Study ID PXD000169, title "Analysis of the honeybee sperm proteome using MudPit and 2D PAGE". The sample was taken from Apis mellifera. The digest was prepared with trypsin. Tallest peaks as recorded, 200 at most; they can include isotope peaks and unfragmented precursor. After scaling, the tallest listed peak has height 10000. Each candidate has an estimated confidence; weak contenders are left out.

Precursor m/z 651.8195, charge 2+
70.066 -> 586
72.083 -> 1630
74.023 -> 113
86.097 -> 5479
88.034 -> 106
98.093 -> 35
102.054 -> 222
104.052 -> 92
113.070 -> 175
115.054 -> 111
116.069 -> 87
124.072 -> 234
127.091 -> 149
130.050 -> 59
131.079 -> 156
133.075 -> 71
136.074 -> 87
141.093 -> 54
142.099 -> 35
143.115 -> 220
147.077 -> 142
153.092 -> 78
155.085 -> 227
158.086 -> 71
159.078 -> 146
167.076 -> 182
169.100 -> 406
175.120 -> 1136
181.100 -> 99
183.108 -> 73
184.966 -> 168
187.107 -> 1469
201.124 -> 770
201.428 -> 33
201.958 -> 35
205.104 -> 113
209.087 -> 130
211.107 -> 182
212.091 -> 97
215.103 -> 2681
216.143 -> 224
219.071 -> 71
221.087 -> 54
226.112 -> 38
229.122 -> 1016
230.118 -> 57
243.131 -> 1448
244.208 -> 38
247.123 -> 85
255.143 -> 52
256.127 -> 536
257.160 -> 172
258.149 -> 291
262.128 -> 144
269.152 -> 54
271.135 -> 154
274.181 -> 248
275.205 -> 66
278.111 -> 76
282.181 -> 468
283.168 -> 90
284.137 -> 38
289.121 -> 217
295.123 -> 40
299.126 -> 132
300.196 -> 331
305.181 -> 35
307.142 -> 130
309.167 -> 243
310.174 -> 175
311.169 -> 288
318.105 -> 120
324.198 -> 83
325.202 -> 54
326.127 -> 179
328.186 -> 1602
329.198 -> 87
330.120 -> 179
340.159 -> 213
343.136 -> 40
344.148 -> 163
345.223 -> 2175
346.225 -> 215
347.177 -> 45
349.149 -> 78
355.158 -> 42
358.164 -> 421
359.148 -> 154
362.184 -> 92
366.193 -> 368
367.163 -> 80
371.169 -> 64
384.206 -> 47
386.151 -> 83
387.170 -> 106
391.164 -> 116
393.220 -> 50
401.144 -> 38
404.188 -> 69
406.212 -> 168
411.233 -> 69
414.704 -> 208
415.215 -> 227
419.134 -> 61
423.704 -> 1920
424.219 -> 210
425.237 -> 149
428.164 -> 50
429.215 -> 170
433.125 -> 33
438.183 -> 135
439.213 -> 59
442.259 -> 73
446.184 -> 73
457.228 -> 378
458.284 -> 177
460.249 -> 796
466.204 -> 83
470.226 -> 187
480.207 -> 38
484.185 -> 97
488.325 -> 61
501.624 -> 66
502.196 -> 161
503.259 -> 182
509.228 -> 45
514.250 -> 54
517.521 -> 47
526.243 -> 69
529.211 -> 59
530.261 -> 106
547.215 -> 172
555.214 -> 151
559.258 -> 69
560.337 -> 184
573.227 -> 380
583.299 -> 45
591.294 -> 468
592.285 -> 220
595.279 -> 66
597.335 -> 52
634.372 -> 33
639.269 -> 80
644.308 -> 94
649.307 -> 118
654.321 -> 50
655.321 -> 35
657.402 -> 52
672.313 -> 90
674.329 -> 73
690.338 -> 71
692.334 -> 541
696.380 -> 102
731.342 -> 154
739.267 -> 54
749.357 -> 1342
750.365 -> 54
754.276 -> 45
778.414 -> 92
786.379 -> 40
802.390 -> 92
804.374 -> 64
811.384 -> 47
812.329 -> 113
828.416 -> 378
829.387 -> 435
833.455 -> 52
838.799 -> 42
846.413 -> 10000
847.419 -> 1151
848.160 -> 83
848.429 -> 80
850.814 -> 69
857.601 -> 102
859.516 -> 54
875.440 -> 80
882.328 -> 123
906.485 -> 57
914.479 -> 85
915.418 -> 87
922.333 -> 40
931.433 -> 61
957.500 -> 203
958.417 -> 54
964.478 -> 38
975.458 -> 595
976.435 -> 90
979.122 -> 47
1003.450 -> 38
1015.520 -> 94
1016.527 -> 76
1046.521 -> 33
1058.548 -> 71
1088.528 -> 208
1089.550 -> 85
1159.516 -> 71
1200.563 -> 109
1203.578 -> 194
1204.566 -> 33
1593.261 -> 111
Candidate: VDLEPGTMDAVR
Conf.: 99%
Modifications: none | Elemental formula: C54H91N15O20S | Precursor error: -3.1 ppm | Explained intensity: 73% | Bond coverage: 11 of 11 | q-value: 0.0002 | Protein: Tubulin beta chain (LOC410559, A0A7M7MTG4) | Residues: 88-99 | Order not shown by the fragments: none
Assignments: 70.07 (imm(P)); 72.08 (imm(V)); 86.10 (imm(L/I)); 102.05 (imm(E)); 104.05 (imm(M)); 131.08 (internal GT-CO); 155.09 (internal PG); 158.09 (y(1)-NH3); 159.08 (internal GT); 175.12 (y(1)); 187.11 (a(2)); 201.12 (internal DL-CO); 215.10 (b(2)); 229.12 (internal DL); 243.13 (internal LE); 256.13 (internal PGT); 257.16 (y(2)-NH3); 274.18 (y(2)); 300.20 (a(3)); 310.17 (b(3)-H2O); 328.19 (b(3)); 345.22 (y(3)); 346.23 (y(3) M+1); 358.16 (internal DLE); 387.17 (internal PGTM); 414.70 (y(8)-H2O 2+); 423.70 (y(8) 2+); 439.21 (b(4)-H2O); 457.23 (b(4)); 460.25 (y(4)); 502.20 (internal PGTMD); 573.23 (internal PGTMDA); 591.29 (y(5)); 674.33 (y(6)-H2O); 692.33 (y(6)); 731.34 (y(7)-H2O); 749.36 (y(7)); 750.37 (y(7) M+1); 828.42 (y(8)-H2O); 829.39 (y(8)-NH3); 846.41 (y(8)); 847.42 (y(8) M+1); 848.43 (y(8) M+2); 958.42 (b(9)); 975.46 (y(9)); 1088.53 (y(10)); 1089.55 (y(10) M+1); 1203.58 (y(11)); 1204.57 (y(11) M+1)